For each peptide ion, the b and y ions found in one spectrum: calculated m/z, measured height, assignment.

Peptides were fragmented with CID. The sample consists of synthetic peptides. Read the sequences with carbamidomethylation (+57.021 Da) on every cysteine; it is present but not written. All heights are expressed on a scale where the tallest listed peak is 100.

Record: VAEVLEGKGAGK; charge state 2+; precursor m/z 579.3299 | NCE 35
171.113	8	b2
275.171	1	y3
300.155	39	b3
323.680	1	y7²⁺
332.193	5	y4
380.222	3	y8²⁺
399.224	18	b4
413.737	2	b8²⁺
429.756	7	y9²⁺
442.248	1	b9²⁺
460.288	8	y5
477.766	1	b10²⁺
494.277	60	y10²⁺
506.277	2	b11²⁺
512.308	12	b5
517.309	58	y6
529.796	56	y11²⁺
641.350	10	b6
646.352	64	y7
698.372	3	b7
759.436	100	y8
826.467	7	b8
858.504	45	y9
883.488	4	b9
987.547	27	y10
1011.547	9	b11
1058.584	4	y11

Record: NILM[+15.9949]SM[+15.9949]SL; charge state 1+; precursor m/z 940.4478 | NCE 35
341.218	6	b3
366.169	2	y3
453.201	12	y4
488.254	36	b4
575.286	15	b5
600.237	49	y5
713.321	100	y6
722.321	47	b6
809.353	53	b7
826.405	10	y7

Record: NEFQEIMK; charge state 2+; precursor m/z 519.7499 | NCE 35
244.093	28	b2
260.644	2	y4²⁺
278.153	9	y2
391.161	17	b3
398.207	3	y6²⁺
462.728	7	y7²⁺
648.262	23	b5
761.346	8	b6
795.407	100	y6
892.387	7	b7
924.450	1	y7

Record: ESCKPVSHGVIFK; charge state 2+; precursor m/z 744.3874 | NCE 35
294.181	7	y2
377.113	4	b3
407.265	7	y3
491.724	2	b9²⁺
505.208	1	b4
506.334	1	y4
541.258	4	b10²⁺
556.335	6	y10²⁺
563.355	9	y5
597.800	7	b11²⁺
636.350	10	y11²⁺
671.335	13	b12²⁺
679.866	19	y12²⁺
700.414	8	y6
701.329	3	b6
787.446	14	y7
788.361	4	b7
886.515	3	y8
925.420	4	b8
982.441	1	b9
983.567	100	y9
1081.510	8	b10
1111.662	5	y10
1194.594	13	b11
1341.662	3	b12

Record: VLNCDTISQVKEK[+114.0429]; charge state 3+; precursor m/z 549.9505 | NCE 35
213.160	6	b2
373.214	1	y5²⁺
390.198	2	y2
416.730	7	y6²⁺
473.272	2	y7²⁺
518.293	13	y3
523.796	3	y8²⁺
581.309	1	y9²⁺
602.260	2	b5
617.362	9	y4
661.324	5	y10²⁺
694.348	5	b12²⁺
703.308	8	b6
718.346	100	y11²⁺
745.420	4	y5
774.888	14	y12²⁺
816.392	3	b7
832.452	10	y6
1031.483	2	b9

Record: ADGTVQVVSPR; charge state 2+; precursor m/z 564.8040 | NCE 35
175.119	2	y1
272.172	24	y2
345.140	3	b4
359.204	100	y3
443.261	5	y8²⁺
444.209	7	b5
458.272	39	y4
471.772	4	y9²⁺
529.285	2	y10²⁺
557.341	22	y5
572.267	2	b6
671.336	13	b7
685.399	24	y6
770.404	43	b8
784.468	8	y7
857.436	10	b9
942.537	1	y9

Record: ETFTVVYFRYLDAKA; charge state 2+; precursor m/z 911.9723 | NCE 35
289.187	15	y3
378.166	1	b3
404.214	11	y4
479.214	4	b4
517.298	2	y5
572.295	1	b9²⁺
573.801	2	y9²⁺
578.282	5	b5
623.335	4	y10²⁺
653.827	3	b10²⁺
672.869	5	y11²⁺
677.350	5	b6
680.361	10	y6
710.369	7	b11²⁺
723.393	11	y12²⁺
767.882	6	b12²⁺
796.927	21	y13²⁺
803.401	6	b13²⁺
836.462	17	y7
840.414	18	b7
847.451	19	y14²⁺
867.448	24	b14²⁺
983.531	35	y8
987.482	2	b8
1143.583	16	b9
1146.594	65	y9
1245.663	67	y10
1306.647	9	b10
1344.731	13	y11
1419.731	36	b11
1445.779	6	y12
1534.758	100	b12
1605.795	43	b13

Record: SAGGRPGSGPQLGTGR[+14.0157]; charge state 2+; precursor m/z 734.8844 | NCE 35
246.156	1	y2
273.119	1	b4
400.225	1	y8²⁺
404.225	6	y4
412.704	4	b10²⁺
429.220	31	b5
443.741	2	y9²⁺
476.733	4	b11²⁺
517.309	6	y5
520.778	17	y11²⁺
533.275	3	b12²⁺
561.786	3	b13²⁺
583.295	3	b7
598.828	1	y12²⁺
612.310	1	b14²⁺
627.339	4	y13²⁺
640.821	2	b15²⁺
645.368	2	y6
655.850	7	y14²⁺
670.327	37	b8
691.368	5	y15²⁺
727.348	7	b9
742.421	12	y7
799.442	13	y8
824.401	1	b10
886.474	6	y9
943.496	5	y10
952.460	12	b11
1040.548	100	y11
1065.544	17	b12
1122.565	8	b13
1223.613	6	b14
1280.634	18	b15

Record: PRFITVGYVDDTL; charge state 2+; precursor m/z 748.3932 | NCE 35
233.150	6	y2
254.161	5	b2
348.177	2	y3
386.229	1	b7²⁺
401.230	5	b3
463.203	4	y4
467.761	6	b8²⁺
514.314	39	b4
517.295	8	b9²⁺
562.272	21	y5
574.809	18	b10²⁺
615.361	30	b5
632.322	94	b11²⁺
682.846	79	b12²⁺
699.867	4	y12²⁺
714.430	100	b6
725.335	13	y6
771.451	22	b7
782.357	21	y7
881.425	15	y8
934.515	89	b8
982.473	26	y9
1033.583	82	b9
1095.557	2	y10
1148.610	29	b10
1242.625	3	y11
1263.637	26	b11
1364.684	3	b12

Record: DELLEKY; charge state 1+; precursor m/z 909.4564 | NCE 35
310.176	31	y2
358.161	83	b3
439.219	25	y3
471.245	40	b4
552.303	18	y4
600.288	64	b5
665.387	50	y5
728.383	100	b6
794.429	65	y6